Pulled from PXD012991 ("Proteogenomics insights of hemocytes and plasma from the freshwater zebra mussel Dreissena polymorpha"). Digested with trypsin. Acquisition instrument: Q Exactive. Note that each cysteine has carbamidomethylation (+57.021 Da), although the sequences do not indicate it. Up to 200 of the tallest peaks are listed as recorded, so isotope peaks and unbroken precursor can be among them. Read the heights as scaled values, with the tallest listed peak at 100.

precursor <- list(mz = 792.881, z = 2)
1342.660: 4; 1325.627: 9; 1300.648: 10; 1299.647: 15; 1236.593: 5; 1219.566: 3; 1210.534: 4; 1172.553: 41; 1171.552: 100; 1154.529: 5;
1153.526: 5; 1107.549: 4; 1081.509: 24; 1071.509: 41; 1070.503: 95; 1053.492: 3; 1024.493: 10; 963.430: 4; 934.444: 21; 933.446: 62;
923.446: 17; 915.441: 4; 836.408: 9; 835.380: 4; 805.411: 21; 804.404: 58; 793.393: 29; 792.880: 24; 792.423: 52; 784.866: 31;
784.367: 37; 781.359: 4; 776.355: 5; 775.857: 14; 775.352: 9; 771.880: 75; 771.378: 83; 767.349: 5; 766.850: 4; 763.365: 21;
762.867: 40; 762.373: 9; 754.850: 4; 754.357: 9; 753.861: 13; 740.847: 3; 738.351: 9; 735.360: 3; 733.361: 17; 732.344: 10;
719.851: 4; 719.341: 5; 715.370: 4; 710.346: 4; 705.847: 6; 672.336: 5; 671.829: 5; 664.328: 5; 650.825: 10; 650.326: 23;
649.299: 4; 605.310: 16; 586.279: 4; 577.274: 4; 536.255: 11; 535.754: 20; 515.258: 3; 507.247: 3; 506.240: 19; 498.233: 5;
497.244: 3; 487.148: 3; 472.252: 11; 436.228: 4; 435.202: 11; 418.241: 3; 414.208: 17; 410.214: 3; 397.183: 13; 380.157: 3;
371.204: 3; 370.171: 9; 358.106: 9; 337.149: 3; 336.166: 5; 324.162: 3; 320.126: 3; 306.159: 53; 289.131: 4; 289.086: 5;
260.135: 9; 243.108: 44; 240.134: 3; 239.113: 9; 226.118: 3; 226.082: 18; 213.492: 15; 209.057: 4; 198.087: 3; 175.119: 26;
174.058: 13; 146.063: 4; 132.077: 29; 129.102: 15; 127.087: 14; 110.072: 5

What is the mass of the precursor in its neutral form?
The calculation (m/z − 1.00728) × 2 returns 1583.747 Da.

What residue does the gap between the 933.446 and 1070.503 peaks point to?
Gap 137.057: histidine (H), residue mass 137.059.

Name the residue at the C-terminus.
The residue is arginine (R).

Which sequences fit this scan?
NQK(carb)THEAQVAEMR
Certainty: fairly confident, 90%
Close rivals: none close

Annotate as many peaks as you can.
110.072: immonium H; 175.119: y1; 226.082: b2-NH3; 239.113: TH internal; 243.108: b2; 289.131: y2-NH3; 306.159: y2; 397.183: b3-NH3; 410.214: K(carb)TH internal; 414.208: b3; 435.202: y3; 497.244: b4-H2O; 498.233: b4-NH3; 506.240: y4; 507.247: y4 isotope; 515.258: b4; 535.754: y9^2+; 536.255: y9^2+ isotope; 577.274: y10-H2O^2+; 586.279: y10^2+; 605.310: y5; 671.829: y11^2+; 672.336: y11^2+ isotope; 733.361: y6; 781.359: b6; 784.367: parent-NH3^2+; 784.866: parent-NH3^2+ isotope; 792.880: parent^2+; 804.404: y7; 805.411: y7 isotope; 915.441: y8-H2O; 933.446: y8; 934.444: y8 isotope; 963.430: b8-NH3; 1070.503: y9; 1071.509: y9 isotope; 1171.552: y10; 1172.553: y10 isotope; 1325.627: y11-NH3; 1342.660: y11